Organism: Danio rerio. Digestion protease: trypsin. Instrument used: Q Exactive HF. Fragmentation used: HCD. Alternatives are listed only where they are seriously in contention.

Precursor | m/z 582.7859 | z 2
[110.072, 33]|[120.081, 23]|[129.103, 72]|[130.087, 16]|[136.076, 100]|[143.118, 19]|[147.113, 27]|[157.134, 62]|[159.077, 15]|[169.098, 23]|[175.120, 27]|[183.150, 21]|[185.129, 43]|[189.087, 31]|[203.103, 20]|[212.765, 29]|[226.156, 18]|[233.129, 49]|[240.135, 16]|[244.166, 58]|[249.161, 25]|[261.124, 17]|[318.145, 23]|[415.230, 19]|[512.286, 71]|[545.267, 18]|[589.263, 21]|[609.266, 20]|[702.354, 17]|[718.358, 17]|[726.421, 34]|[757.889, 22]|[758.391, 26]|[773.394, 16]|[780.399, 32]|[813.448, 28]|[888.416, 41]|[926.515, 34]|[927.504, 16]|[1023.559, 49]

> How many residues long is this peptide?
11 residues long.

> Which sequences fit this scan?
LYDALNAGGDR
Estimated confidence: 99%

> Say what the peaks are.
Y immonium (136.076), y9 (888.416), y1 (175.120), a2 (249.161), y6 (589.263), y7 (702.354), y8 (773.394)